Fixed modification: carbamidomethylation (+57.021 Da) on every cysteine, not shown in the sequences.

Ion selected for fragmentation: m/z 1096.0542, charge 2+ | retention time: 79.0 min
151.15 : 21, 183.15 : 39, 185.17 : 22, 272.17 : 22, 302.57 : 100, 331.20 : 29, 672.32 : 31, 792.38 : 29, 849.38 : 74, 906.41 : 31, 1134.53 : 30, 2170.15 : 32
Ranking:
#1 IVAPIPGM(+15.99)YVEVSFPEDPSK (probable, 90%)
Precursor mass error: +0.9 ppm; Explained intensity: 47%; Backbone bonds with an ion: 5 of 19; From protein: Fatty acid synthase subunit beta (ASPBRDRAFT_194025, A0A1L9UV02); Neutral mass: 2190.094 Da; Stretches of unproven order: I1-I5, P6-V10, E11-V12, S13-F14, P15-D17, P18-K20
Matched peaks:
185.17  a2
331.20  y3
672.32  y6
849.38  y15²⁺
906.41  y8
1134.53  y10

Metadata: The analysed material came from Aspergillus brasiliensis CBS 101740. Sample conditions: strain: CBS 101740; material: conidia; treatment: pulsed light; dose: 1.24 J/cm2. Enzyme: trypsin. Instrument for these spectra: Q Exactive HF.